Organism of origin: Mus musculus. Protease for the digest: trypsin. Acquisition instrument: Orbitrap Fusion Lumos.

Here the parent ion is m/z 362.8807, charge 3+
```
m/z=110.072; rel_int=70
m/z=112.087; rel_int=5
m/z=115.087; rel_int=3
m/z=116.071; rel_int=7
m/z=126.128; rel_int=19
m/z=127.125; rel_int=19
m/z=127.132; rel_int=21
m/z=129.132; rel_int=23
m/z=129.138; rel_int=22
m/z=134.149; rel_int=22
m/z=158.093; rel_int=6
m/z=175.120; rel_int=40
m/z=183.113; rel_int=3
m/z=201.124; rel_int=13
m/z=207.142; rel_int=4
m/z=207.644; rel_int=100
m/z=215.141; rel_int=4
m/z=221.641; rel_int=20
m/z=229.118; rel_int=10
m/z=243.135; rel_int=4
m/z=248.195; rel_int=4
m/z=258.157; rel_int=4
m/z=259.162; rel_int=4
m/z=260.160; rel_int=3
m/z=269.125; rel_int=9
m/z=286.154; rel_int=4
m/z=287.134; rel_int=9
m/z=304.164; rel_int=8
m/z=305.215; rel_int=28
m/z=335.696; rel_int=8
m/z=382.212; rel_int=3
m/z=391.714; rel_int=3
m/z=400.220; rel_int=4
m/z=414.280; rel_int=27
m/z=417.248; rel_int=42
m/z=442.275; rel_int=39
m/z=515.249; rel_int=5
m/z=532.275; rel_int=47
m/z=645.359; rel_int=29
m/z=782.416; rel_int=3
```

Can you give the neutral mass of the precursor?
M = (m/z − 1.00728) × 3 = 1085.620 Da.

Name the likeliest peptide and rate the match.
TLARIDLER (confident)

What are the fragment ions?
R-17 immonium (112.09); y(1)-17 (158.09); y(1) (175.12); b(2) (215.14); b(4)^2 (221.64); y(2)-18 (286.15); y(2)-17 (287.13); y(2) (304.16); b(6)^2 (335.70); y(3)-17 (400.22); y(3) (417.25); b(4) (442.28); y(4)-17 (515.25); y(4) (532.28); y(5) (645.36)